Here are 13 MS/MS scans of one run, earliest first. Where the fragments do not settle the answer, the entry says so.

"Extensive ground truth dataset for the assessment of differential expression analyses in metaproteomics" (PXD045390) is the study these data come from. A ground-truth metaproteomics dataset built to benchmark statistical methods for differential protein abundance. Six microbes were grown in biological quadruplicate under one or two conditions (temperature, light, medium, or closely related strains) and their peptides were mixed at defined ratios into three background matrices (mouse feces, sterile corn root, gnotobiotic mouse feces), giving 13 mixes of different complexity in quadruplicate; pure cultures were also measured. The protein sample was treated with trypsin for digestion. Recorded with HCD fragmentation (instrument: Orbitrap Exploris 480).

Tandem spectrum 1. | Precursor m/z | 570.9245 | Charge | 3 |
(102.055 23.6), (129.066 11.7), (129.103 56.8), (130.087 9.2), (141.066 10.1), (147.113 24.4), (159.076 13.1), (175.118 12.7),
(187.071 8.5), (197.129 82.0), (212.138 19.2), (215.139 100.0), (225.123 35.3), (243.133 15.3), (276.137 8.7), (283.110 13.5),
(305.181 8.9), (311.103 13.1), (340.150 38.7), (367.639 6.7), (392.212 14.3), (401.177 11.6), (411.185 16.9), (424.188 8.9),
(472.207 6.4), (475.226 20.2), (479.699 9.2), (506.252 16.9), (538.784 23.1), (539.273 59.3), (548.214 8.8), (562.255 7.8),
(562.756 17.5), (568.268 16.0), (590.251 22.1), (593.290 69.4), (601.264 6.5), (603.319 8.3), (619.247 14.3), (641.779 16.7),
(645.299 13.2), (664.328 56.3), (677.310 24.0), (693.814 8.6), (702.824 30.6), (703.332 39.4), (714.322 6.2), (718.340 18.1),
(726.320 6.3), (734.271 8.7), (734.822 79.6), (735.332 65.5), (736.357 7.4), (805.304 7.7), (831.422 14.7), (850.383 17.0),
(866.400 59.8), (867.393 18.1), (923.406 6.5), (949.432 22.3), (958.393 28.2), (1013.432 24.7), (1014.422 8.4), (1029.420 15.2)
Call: ELDAM(ox)REDAASNSGTK (high)
Calculated monoisotopic mass: 1709.7526 Da
Mass error: -0.6 ppm
Share of listed intensity explained: 55%
Ions assigned: 102.055 a1, 129.103 y1-18, 130.087 y1-17, 141.066 int. AS-18, 147.113 y1, 159.076 int. AS, 187.071 int. DA, 215.139 a2, 225.123 b2-18, 243.133 b2, 305.181 y3, 340.150 b3-18, 392.212 y4, 401.177 int. RED, 411.185 b4-18, 479.699 b8-18(2+), 506.252 y5, 548.214 int. M(ox)RED, 568.268 y11(2+), 593.290 y6, 641.779 y12(2+), 664.328 y7, 677.310 y13(2+), 702.824 y14-64(2+), 714.322 b6-18, 718.340 y8-17, 726.320 y14-17(2+), 734.822 y14(2+), 850.383 y9, 958.393 b8-18, 1029.420 b9-18
Probable second peptide in the scan: KM(ox)YLDANDR (2+), giving 175.118 y1, 276.137 b2, 475.226 y4, 590.251 y5, 703.332 y6, 866.400 y7, 1013.432 y8

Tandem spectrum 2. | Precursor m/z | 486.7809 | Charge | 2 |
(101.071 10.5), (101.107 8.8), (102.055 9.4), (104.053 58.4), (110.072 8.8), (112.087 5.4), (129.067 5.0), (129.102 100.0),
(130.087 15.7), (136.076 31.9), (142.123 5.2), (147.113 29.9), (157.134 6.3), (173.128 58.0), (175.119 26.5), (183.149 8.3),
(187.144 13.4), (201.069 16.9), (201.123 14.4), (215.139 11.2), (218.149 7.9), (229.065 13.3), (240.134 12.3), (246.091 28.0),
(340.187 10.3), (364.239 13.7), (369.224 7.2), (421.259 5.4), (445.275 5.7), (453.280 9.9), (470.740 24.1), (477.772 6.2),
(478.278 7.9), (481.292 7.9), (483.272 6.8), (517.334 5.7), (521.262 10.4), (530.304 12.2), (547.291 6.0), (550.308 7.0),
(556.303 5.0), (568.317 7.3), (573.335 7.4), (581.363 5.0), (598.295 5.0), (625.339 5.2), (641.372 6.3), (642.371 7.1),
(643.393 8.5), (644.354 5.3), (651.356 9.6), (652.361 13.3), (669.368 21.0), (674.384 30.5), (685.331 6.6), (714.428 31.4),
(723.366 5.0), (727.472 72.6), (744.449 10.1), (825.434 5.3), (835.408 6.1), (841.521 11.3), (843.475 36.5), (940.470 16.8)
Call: MNPIELKK (low); MNPLELKK (low)
I/L variants: identical fragment masses.
Ions assigned (best match): 101.107 Imm-K, 102.055 Imm-E, 104.053 Imm-M, 129.102 y1-18, 130.087 y1-17, 147.113 y1, 229.065 b2-17, 246.091 b2, 340.187 int. PIE, 364.239 y6(2+), 421.259 y7(2+), 477.772 parent-18(2+), 517.334 y4, 581.363 int. PIELK, 727.472 y6, 841.521 y7
Probable second peptide in the scan: RPVGASTITQQVAK (3+), giving 218.149 y2, 445.275 y4, 568.317 b6, 573.335 y5, 669.368 b7, 674.384 y6

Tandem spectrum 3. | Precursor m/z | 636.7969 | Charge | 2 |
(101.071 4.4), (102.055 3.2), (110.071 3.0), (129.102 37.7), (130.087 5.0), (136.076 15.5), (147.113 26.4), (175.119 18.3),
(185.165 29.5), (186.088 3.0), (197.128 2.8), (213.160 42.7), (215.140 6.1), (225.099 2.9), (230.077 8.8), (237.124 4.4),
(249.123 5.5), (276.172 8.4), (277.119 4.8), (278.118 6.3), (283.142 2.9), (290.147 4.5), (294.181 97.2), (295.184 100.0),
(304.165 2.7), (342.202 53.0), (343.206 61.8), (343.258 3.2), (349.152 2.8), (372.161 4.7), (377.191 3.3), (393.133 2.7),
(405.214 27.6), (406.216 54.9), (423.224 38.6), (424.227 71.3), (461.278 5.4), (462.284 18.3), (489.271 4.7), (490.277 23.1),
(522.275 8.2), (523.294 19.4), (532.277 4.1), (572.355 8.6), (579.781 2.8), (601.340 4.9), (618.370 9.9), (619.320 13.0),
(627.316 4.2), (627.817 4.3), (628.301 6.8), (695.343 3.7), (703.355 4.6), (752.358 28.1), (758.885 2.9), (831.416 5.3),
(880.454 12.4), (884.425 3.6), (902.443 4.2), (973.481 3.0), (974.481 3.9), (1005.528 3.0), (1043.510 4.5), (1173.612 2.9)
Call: NDYKGYLEDR (fairly high)
Calculated monoisotopic mass: 1271.5782 Da
Mass error: +0.8 ppm
Share of listed intensity explained: 11%
Ions assigned: 102.055 Imm-E, 136.076 Imm-Y, 175.119 y1, 230.077 b2, 290.147 y2, 393.133 b3, 532.277 y4, 579.781 y9(2+), 695.343 y5, 752.358 y6, 880.454 y7, 1043.510 y8

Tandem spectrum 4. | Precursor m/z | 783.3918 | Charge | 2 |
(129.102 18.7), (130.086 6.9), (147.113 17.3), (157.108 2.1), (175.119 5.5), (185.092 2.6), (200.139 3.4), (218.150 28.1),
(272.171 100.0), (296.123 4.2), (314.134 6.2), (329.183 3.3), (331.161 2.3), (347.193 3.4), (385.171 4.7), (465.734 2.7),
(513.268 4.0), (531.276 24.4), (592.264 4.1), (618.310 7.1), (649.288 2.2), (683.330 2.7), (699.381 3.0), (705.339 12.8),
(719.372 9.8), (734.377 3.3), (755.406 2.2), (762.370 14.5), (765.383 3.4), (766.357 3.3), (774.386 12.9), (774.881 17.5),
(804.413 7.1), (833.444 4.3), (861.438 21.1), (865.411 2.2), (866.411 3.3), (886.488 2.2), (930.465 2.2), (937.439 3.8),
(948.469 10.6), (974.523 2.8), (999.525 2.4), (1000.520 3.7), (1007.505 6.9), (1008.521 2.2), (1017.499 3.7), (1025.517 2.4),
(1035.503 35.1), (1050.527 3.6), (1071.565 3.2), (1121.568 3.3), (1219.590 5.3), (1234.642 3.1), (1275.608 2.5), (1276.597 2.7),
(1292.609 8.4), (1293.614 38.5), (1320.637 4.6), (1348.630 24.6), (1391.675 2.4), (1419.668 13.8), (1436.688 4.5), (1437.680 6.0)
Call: RC(cam)FGAGIVSSPSEAK (high)
Calculated monoisotopic mass: 1564.7668 Da
Mass error: +1.4 ppm
Share of listed intensity explained: 60%
Ions assigned: 129.102 y1-18, 130.086 y1-17, 147.113 y1, 185.092 int. SP, 200.139 y2-18, 218.150 y2, 296.123 int. PSE-18, 314.134 int. PSE, 329.183 y3-18, 347.193 y3, 385.171 int. PSEA, 465.734 b9-18(2+), 513.268 y5-18, 531.276 y5, 592.264 b5, 618.310 y6, 649.288 b6, 705.339 y7, 734.377 a7, 762.370 b7, 774.386 parent-18(2+), 774.881 parent-17(2+), 804.413 y8, 833.444 a8, 861.438 b8, 930.465 b9-18, 948.469 b9, 974.523 y10, 1007.505 a10, 1017.499 b10-18, 1035.503 b10, 1219.590 b12, 1320.637 a13, 1348.630 b13, 1391.675 y14-18, 1419.668 b14
Probable second peptide in the scan: KSDYANSVALAGDPR (2+), giving 175.119 y1, 272.171 y2, 331.161 b3, 699.381 y7, 999.525 y10, 1292.609 b13

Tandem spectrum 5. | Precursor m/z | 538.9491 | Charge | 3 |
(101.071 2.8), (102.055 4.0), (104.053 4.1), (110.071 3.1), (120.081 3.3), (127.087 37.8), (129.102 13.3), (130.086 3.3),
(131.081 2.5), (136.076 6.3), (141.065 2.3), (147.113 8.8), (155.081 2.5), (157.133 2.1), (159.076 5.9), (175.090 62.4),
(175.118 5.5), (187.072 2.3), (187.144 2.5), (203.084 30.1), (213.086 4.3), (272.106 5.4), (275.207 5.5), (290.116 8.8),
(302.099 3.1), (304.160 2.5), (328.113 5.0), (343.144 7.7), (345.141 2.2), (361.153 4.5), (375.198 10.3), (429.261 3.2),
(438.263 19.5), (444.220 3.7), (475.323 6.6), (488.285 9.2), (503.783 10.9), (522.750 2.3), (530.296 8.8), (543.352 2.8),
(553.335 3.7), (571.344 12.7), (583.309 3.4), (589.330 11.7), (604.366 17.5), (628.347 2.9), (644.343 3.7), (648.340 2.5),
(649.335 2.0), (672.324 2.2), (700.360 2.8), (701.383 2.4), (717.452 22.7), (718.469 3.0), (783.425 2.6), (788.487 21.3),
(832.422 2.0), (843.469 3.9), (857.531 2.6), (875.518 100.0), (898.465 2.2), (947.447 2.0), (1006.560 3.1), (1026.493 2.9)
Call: KVETLPDDQTLAER (fairly high)
Calculated monoisotopic mass: 1613.8261 Da
Mass error: -0.4 ppm
Share of listed intensity explained: 14%
Ions assigned: 101.071 Imm-Q, 102.055 Imm-E, 175.118 y1, 304.160 y2, 375.198 y3, 488.285 y4, 522.750 y9(2+), 543.352 a5, 553.335 b5-18, 571.344 b5, 589.330 y5, 700.360 y6-17, 783.425 b7, 832.422 y7, 898.465 b8, 947.447 y8, 1026.493 b9

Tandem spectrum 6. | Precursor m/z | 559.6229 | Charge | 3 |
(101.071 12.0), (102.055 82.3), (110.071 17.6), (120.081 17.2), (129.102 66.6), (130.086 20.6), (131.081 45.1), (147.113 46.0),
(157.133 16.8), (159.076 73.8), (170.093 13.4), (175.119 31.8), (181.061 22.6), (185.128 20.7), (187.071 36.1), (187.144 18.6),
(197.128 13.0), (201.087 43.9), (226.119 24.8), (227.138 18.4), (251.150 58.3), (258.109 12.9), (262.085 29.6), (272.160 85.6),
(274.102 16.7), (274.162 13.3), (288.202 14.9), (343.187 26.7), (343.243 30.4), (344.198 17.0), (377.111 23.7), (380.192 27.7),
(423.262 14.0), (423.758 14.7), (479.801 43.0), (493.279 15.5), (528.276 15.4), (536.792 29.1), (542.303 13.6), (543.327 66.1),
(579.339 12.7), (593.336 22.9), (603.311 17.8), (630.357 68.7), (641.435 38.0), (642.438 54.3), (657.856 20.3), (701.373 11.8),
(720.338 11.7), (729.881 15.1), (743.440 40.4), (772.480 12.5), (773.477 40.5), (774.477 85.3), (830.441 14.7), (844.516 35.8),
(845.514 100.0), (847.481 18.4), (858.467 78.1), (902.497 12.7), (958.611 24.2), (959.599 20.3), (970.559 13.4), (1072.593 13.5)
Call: LHELKPEPQIESGEA (high)
Calculated monoisotopic mass: 1675.8417 Da
Mass error: +3.1 ppm
Share of listed intensity explained: 20%
Source protein: Glutathione-S-transferase protein (pRL100335, Q1M7H1)
Taxon: Rhizobium johnstonii
Ions assigned: 101.071 Imm-Q, 102.055 Imm-E, 110.071 Imm-H, 201.087 y2-18, 251.150 b2, 258.109 y3-18, 380.192 b3, 493.279 b4, 528.276 b9-17(2+), 536.792 b9(2+), 593.336 b10(2+), 657.856 b11(2+), 701.373 b12(2+), 729.881 b13(2+), 830.441 b7-17
Probable second peptide in the scan: NM(ox)DLSPTGIR (2+), giving 175.119 y1, 262.085 b2, 288.202 y2, 377.111 b3, 543.327 y5, 630.357 y6, 743.440 y7, 858.467 y8

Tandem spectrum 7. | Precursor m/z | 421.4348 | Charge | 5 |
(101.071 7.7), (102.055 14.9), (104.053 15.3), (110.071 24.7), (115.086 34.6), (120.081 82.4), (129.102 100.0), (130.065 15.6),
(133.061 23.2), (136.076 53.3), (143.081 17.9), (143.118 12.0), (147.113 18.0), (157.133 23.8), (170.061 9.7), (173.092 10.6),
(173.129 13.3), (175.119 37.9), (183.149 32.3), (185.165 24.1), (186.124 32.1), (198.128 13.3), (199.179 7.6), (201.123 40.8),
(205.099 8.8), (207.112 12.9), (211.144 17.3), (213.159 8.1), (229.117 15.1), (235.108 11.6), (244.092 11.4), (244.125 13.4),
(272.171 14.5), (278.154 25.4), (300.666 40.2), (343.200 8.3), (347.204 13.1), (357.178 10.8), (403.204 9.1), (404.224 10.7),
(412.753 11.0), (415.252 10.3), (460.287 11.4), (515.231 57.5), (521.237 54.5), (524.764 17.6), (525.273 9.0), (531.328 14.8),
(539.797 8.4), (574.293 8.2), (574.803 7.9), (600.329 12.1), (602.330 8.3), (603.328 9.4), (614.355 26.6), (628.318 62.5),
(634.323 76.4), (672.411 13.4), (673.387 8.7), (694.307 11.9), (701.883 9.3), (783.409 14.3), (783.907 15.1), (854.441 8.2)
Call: AAGKPLYAINHLEGHALTAR (fairly high)
Calculated monoisotopic mass: 2102.1385 Da
Mass error: -0.4 ppm
Share of listed intensity explained: 19%
Ions assigned: 102.055 Imm-E, 110.071 Imm-H, 115.086 a2, 136.076 Imm-Y, 143.081 b2, 175.119 y1, 347.204 y3, 460.287 y4, 531.328 y5, 701.883 y13(2+), 783.409 y14(2+), 783.907 y14(2+) 13C, 854.441 y8

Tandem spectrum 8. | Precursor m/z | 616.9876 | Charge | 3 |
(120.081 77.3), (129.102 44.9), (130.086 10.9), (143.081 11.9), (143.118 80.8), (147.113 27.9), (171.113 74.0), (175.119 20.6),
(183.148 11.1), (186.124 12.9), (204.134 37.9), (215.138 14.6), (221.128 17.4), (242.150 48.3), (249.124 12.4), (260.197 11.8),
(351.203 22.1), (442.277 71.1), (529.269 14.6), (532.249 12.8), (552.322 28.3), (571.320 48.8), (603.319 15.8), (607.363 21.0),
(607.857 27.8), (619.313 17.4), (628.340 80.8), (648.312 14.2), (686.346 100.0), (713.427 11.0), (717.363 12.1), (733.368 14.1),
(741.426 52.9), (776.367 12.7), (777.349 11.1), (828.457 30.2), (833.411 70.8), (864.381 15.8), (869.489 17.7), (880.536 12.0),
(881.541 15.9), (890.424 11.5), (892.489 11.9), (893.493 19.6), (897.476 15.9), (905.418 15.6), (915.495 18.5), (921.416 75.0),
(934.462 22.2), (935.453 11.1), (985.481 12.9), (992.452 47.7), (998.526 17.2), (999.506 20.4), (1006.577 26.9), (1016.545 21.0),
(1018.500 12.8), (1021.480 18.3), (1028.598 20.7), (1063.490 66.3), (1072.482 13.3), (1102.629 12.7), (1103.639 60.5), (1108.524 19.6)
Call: SVRGEVISSTFDEPAVR (high)
Calculated monoisotopic mass: 1847.9377 Da
Mass error: +1.7 ppm
Share of listed intensity explained: 39%
Ions assigned: 120.081 Imm-F, 175.119 y1, 442.277 y4, 529.269 b5, 571.320 y5, 628.340 b6, 686.346 y6, 713.427 a7, 741.426 b7, 828.457 b8, 833.411 y7, 897.476 b9-18, 915.495 b9, 934.462 y8, 998.526 b10-18, 999.506 b10-17, 1016.545 b10, 1108.524 y10
Probable second peptide in the scan: AVAAGM(ox)NPMDLK (2+), giving 147.113 y1, 171.113 b2, 242.150 b3, 260.197 y2, 603.319 y5, 717.363 y6, 921.416 y8, 992.452 y9, 1063.490 y10

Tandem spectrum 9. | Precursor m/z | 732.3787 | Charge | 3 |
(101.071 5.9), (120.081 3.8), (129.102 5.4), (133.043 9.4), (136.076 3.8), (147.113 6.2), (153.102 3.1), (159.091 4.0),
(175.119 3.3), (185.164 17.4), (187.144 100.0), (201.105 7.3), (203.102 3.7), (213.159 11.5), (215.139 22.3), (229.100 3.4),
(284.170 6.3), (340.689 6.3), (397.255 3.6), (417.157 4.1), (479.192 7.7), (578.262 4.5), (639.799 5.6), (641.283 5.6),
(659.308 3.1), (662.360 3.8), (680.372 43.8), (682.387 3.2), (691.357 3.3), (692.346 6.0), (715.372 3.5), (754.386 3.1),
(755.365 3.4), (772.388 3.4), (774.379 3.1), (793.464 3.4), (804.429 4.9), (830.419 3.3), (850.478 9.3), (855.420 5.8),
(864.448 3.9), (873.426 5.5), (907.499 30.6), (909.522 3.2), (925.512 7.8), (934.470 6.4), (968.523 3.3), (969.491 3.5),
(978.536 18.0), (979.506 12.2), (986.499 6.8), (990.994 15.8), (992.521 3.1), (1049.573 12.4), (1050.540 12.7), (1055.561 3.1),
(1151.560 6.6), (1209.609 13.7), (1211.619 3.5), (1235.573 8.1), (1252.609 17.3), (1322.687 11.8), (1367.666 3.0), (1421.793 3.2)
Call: TIGGENTTVLC(cam)AAGGLPGELHK (low); TLGGENTTVLC(cam)AAGGLPGELHK (low)
I/L variants: identical fragment masses.
Ions assigned (best match): 129.102 y1-18, 133.043 Imm-C(cam), 147.113 y1, 185.164 int. VL-28, 187.144 a2, 203.102 int. TT, 213.159 int. VL, 215.139 b2, 284.170 y2, 340.689 y6(2+), 397.255 y3, 662.360 y6-18, 680.372 y6, 850.478 y8, 855.420 b9-18, 873.426 b9, 907.499 y9, 969.491 b10-17, 978.536 y10, 990.994 y20(2+), 1049.573 y11, 1209.609 y12, 1322.687 y13

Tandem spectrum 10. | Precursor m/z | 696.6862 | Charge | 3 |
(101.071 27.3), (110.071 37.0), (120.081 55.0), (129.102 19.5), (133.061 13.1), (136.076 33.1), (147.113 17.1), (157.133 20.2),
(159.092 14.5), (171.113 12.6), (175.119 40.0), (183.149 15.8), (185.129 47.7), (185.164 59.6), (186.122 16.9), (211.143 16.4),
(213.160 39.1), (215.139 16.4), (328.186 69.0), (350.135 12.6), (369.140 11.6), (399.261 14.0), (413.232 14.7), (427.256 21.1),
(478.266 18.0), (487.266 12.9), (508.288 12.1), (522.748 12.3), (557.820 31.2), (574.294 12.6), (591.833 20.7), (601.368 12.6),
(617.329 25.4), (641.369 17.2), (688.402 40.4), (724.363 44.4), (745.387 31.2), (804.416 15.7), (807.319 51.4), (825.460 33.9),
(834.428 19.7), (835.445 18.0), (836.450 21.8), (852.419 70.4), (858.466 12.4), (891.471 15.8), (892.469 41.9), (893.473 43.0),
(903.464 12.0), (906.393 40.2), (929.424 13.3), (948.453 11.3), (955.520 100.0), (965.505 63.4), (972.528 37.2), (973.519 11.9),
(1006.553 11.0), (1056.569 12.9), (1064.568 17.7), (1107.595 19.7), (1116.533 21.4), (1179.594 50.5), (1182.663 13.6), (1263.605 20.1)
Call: DRFGSEDVPIFHSLEIAR (fairly high)
Calculated monoisotopic mass: 2087.0436 Da
Mass error: -3.3 ppm
Share of listed intensity explained: 26%
Ions assigned: 110.071 Imm-H, 120.081 Imm-F, 175.119 y1, 413.232 y7(2+), 591.833 y10(2+), 601.368 y5, 641.369 y11(2+), 688.402 y6, 807.319 b7, 825.460 y7, 906.393 b8, 972.528 y8, 1116.533 b10, 1182.663 y10, 1263.605 b11
Probable second peptide in the scan: VLDVLQSEGYIR (2+), giving 213.160 b2, 328.186 b3, 427.256 b4, 508.288 y4, 724.363 y6, 852.419 y7, 965.505 y8, 1064.568 y9, 1179.594 y10

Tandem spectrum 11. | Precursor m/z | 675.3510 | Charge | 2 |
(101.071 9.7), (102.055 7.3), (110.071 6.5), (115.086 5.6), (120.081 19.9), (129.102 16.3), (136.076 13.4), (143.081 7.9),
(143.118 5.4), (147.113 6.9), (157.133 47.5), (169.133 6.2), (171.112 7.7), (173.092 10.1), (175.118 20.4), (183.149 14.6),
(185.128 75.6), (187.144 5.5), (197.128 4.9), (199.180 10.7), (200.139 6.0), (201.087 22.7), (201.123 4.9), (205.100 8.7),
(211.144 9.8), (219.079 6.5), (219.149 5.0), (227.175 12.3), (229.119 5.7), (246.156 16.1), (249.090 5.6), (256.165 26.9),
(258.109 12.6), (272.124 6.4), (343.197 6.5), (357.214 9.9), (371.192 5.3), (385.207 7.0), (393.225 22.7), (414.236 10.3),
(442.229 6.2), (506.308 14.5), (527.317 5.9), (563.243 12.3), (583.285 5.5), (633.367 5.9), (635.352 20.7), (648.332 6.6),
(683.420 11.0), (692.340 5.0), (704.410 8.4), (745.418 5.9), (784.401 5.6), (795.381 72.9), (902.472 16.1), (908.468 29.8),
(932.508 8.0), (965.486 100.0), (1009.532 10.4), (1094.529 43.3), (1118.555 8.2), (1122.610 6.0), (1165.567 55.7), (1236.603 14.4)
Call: LAAEGLC(cam)ELFAR (high)
Calculated monoisotopic mass: 1348.6809 Da
Mass error: +4.8 ppm
Share of listed intensity explained: 72%
Ions assigned: 102.055 Imm-E, 115.086 int. AA-28, 120.081 Imm-F, 143.081 int. AA, 143.118 int. GL-28, 157.133 a2, 171.112 int. GL, 173.092 int. AE-28, 175.118 y1, 185.128 b2, 201.087 int. AE, 246.156 y2, 256.165 b3, 258.109 int. AEG, 272.124 int. AAE, 357.214 a4, 371.192 int. AEGL, 385.207 b4, 393.225 y3, 414.236 a5, 442.229 b5, 506.308 y4, 583.285 y10(2+), 635.352 y5, 795.381 y6, 908.468 y7, 965.486 y8, 1094.529 y9, 1165.567 y10, 1236.603 y11

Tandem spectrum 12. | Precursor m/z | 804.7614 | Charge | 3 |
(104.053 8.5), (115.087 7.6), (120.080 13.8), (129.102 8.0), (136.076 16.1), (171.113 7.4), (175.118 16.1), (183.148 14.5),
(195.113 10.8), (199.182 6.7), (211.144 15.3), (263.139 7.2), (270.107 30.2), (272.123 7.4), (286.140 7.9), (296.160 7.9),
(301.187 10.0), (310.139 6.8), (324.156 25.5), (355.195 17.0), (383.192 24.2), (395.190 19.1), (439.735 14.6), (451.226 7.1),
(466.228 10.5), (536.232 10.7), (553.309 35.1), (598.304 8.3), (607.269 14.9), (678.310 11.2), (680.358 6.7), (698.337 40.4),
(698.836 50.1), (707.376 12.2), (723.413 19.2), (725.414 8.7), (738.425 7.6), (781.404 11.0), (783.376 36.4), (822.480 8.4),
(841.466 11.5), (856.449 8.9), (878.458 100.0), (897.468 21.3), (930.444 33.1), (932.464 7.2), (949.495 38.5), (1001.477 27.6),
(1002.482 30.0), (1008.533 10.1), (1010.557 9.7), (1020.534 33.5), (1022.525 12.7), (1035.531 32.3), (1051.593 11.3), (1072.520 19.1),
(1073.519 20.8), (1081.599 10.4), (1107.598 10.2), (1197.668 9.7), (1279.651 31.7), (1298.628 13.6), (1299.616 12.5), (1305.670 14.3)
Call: GDPLPAGVTSIVGDLAAPTYADLAK (fairly high)
Calculated monoisotopic mass: 2411.2584 Da
Mass error: +1.6 ppm
Share of listed intensity explained: 35%
Ions assigned: 129.102 y1-18, 136.076 Imm-Y, 270.107 b3, 272.123 int. VGD, 286.140 int. GDL, 355.195 a4, 383.192 b4, 439.735 y8(2+), 680.358 y6, 707.376 b8, 781.404 y7, 878.458 y8, 932.464 y9-17, 949.495 y9, 1008.533 b11, 1020.534 y10, 1107.598 b12, 1279.651 b14, 1305.670 y13

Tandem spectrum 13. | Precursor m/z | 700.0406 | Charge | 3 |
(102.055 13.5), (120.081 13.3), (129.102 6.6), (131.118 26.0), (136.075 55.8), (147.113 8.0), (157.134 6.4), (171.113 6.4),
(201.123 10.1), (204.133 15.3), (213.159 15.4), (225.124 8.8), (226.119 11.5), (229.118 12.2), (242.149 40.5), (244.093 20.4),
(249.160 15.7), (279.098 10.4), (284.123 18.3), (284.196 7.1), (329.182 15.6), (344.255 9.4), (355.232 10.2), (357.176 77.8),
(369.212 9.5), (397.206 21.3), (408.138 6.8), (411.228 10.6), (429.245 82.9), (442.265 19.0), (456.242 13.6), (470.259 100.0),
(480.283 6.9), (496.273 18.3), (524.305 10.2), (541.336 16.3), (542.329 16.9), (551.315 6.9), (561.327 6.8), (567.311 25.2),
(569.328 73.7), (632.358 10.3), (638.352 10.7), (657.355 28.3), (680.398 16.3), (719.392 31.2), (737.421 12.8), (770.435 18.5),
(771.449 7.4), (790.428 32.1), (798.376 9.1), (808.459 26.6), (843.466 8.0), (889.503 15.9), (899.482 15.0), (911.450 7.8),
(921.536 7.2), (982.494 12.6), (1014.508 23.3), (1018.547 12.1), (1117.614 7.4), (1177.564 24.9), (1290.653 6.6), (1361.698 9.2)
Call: LQPADLVAIYDELDLPQGK (high)
Calculated monoisotopic mass: 2097.0994 Da
Mass error: +0.3 ppm
Share of listed intensity explained: 44%
Ions assigned: 102.055 Imm-E, 129.102 y1-18, 136.075 Imm-Y, 147.113 y1, 204.133 y2, 225.124 b2-17, 242.149 b2, 284.123 int. PAD, 284.196 int. LVA, 329.182 y6(2+), 397.206 int. PADL, 408.138 int. YDE, 429.245 y4, 496.273 int. PADLV, 542.329 y5, 567.311 int. PADLVA, 638.352 b6, 657.355 y6, 737.421 b7, 770.435 y7, 808.459 b8, 899.482 y8, 921.536 b9, 1014.508 y9, 1177.564 y10, 1290.653 y11, 1361.698 y12